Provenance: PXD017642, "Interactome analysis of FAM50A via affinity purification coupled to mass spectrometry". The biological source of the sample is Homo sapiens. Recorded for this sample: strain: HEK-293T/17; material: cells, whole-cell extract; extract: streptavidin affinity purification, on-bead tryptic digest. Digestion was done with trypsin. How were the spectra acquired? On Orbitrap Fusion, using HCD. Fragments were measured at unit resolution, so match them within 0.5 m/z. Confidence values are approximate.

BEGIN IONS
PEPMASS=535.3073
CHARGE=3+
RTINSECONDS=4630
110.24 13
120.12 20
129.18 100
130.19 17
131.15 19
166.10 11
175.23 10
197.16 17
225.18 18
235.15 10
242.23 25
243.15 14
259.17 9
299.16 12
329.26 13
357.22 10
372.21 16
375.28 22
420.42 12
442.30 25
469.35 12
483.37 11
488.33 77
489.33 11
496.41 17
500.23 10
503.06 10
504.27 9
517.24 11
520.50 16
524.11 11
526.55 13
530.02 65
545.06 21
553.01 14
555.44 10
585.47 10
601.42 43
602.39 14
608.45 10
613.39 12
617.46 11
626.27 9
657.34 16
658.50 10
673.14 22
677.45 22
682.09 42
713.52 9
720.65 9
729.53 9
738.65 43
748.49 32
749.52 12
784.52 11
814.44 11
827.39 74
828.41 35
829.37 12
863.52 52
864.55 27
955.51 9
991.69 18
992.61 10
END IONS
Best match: KIEEIKDFLLT[Formyl]AR - 85%
Formula: C73H122N18O22; Intensity explained: 42%; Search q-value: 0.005; Source protein: Large ribosomal subunit protein eL38 (RPL38, P63173); Precursor neutral mass: 1602.900 Da
Annotation: 175.23 y1, 375.28 y3, 488.33 y4, 601.42 y5, 748.49 y6, 863.52 y7, 991.69 y8, 496.41 y8 2+, 553.01 y9 2+, 617.46 y10 2+, 682.09 y11 2+, 738.65 y12 2+, 242.23 b2, 500.23 b4, 613.39 b5, 357.22 y3-H2O, 225.18 b2-NH3, 120.12 immonium F, 489.33 y4 M+1, 602.39 y5 M+1, 749.52 y6 M+1, 864.55 y7 M+1, 992.61 y8 M+1